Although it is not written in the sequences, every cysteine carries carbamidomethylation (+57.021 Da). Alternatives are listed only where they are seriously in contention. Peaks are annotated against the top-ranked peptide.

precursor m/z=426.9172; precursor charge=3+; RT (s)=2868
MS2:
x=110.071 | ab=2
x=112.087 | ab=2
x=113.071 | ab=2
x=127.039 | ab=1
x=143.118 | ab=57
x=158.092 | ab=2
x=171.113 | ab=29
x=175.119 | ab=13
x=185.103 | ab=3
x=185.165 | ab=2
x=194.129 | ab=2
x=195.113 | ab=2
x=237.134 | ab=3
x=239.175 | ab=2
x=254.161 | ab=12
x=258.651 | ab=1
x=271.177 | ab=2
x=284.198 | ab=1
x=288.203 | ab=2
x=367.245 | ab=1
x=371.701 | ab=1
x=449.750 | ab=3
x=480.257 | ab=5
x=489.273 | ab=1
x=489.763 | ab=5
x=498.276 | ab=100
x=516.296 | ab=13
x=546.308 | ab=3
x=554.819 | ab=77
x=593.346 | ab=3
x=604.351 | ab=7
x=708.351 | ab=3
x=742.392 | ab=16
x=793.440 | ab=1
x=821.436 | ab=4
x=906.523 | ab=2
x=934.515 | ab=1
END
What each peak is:
mz,ion
175.12,y1
288.20,y2
516.30,y4
258.65,y4++
742.39,y6
371.70,y6++
449.75,y7++
498.28,y8++
554.82,y9++
604.35,y10++
171.11,b2
284.20,b3
158.09,y1-NH3
271.18,y2-NH3
489.27,y8-H2O++
489.76,y8-NH3++
546.31,y9-NH3++
143.12,a2
254.16,internal PR
367.25,internal IPR
480.26,internal PRPE
708.35,internal PRPEPM
112.09,imm R-NH3
Best hit: AVIPRPEPMLR - 99%
Modified residues: none
Elemental formula: C57H99N17O14S
Calculated monoisotopic mass: 1277.7278 Da
Error: +1.5 ppm
Protein: Spindlin interactor and repressor of chromatin-binding protein (SPINDOC, Q9BUA3)
Position in protein: 32-42
Order not fixed by the main ion series: P6-E7, P8-M9

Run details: Organism: Homo sapiens. Acquired with HCD fragmentation.